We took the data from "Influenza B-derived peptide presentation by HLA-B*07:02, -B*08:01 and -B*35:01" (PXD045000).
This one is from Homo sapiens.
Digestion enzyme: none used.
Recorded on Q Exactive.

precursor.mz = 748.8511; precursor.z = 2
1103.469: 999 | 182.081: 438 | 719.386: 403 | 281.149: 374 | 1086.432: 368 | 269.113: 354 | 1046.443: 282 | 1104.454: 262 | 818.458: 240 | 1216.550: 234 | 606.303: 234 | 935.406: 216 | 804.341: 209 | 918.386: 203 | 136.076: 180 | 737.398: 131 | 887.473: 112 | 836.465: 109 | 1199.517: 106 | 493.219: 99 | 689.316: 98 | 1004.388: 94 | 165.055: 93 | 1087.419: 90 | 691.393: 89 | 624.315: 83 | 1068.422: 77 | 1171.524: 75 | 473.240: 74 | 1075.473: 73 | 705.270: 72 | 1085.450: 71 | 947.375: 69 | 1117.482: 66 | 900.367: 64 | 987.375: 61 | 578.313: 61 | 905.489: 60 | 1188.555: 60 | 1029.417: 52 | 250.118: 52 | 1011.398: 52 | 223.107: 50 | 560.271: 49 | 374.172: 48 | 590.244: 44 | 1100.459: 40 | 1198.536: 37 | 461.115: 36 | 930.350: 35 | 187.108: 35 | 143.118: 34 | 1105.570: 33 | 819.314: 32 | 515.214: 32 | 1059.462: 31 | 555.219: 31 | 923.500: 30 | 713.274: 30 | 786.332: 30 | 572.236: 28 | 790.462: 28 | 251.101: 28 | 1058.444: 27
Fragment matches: 182.08 [y1]; 281.15 [y2]; 473.24 [b4]; 560.27 [b5]; 689.32 [b6]; 804.34 [b7]; 918.39 [b8]; 1046.44 [b9]; 1103.47 [b10]; 1216.55 [b11]; 786.33 [b7-H2O]; 900.37 [b8-H2O]; 1029.42 [b9-NH3]; 1085.45 [b10-H2O]; 1086.43 [b10-NH3]; 1198.54 [b11-H2O]; 1199.52 [b11-NH3]; 1075.47 [a10]; 1188.56 [a11]; 374.17 [int(PFE)]; 590.24 [int(PFESE)]; 705.27 [int(PFESED)]; 136.08 [immonium Y]
Proposed peptide: VPFESEDNQGIVY - secure, 99%
Elemental formula: C67H97N15O24; Bonds covered: 9 of 12; From protein: Protein flightless-1 homolog (FLII, Q13045); Organism: Homo sapiens; Measured neutral mass: 1495.688 Da; Order not shown by the fragments: V1-E4